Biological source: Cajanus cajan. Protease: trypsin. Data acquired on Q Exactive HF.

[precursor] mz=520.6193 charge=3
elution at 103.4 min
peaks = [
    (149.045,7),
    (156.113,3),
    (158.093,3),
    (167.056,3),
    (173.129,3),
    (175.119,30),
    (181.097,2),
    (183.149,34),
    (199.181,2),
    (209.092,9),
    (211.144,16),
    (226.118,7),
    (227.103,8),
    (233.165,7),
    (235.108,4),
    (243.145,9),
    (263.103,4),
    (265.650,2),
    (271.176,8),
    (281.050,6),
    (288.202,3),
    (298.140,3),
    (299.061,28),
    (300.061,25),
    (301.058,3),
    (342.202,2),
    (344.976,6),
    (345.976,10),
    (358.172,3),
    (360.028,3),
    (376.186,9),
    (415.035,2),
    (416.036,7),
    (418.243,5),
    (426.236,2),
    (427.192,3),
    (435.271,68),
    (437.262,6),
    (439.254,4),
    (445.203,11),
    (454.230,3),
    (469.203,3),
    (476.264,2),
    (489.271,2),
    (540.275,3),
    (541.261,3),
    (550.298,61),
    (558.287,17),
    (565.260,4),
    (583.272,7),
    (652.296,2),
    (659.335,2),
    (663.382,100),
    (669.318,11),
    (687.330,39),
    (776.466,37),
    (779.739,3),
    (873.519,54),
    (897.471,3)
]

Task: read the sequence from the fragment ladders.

Neutral precursor mass: 1558.836 Da, from m/z 520.6193 at charge 3+.

y series from the C-terminal end, starting value H2O + H+ (19.018):
y1 175.119: +156.101 = R
y2 288.202: +113.083 = L/I
y3 435.271: +147.069 = F
y4 550.298: +115.027 = D
y5 663.382: +113.084 = L/I
y6 776.466: +113.084 = L/I
y7 873.519: +97.053 = P
Subtracting the last y ion from MH+: 686.32 = a stretch that the mass alone does not identify

The b series goes from the N-terminus, and its starting value is a proton (1.007):
b2 243.145: +242.138 = a gap, perhaps E + L/I, or K + N
b3 358.172: +115.027 = D
b4 445.203: +87.031 = S
b5 558.287: +113.084 = L/I
b6 687.330: +129.043 = E
b8 897.471: +210.141 = a gap, perhaps L/I + P

Combined: <gap 242.138>DSLEPLLDFLR. These steps give only the mass of each gap. L is written for L/I.

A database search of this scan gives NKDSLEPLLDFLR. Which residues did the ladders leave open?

The gap of 242.138 is NK, calculated 242.138.
The peptide's calculated mass is 1558.836 Da.

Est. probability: 0.99
Annotated peaks:
mz,ion
158.093,y1-NH3
175.119,y1
183.149,int. PL-CO
209.092,int. EP-H2O
211.144,int. PL
226.118,b2-NH3
227.103,int. EP
235.108,int. DF-CO
243.145,b2
263.103,int. DF
271.176,y2-NH3
288.202,y2
342.202,int. LLD
358.172,b3
376.186,int. LDF
418.243,y3-NH3
427.192,b4-H2O
435.271,y3
437.262,y7^2
439.254,int. PLLD
445.203,b4
489.271,int. LLDF
540.275,b5-H2O
541.261,b5-NH3
550.298,y4
558.287,b5
659.335,a6
663.382,y5
669.318,b6-H2O
687.330,b6
776.466,y6
873.519,y7
897.471,b8